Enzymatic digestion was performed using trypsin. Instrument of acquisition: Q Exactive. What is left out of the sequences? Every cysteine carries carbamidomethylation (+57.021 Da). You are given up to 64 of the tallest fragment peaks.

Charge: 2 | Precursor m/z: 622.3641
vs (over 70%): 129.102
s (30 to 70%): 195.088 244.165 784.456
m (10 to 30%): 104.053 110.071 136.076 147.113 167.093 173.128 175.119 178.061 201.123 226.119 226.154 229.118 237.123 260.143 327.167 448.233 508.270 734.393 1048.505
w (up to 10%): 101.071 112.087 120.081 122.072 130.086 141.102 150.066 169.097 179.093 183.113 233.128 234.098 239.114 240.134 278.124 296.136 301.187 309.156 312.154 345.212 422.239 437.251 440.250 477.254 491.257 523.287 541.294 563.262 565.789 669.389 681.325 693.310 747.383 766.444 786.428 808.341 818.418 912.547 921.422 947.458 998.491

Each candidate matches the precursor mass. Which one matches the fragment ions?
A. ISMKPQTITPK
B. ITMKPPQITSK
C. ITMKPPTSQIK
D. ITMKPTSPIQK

The answer is A, ISMKPQTITPK. How many b and y ions does each candidate match? 6 for A, 1 for B, 1 for C and 1 for D.

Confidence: 0.90
Fragment ions: y1+ 147.113; y2+ 244.165; y3+ 345.212; y7+ 784.456; y8+ 912.547; b2+ 201.123; y1-H2O+ 129.102; y1-NH3+ 130.086; y2-H2O+ 226.154; y6-H2O+ 669.389; y7-H2O+ 766.444; b2-H2O+ 183.113; a2+ 173.128; int. PQT-H2O 309.156; int. PQT 327.167; int. PQTI 440.250; int. PQTIT 541.294; imm(Q) 101.071; imm(M) 104.053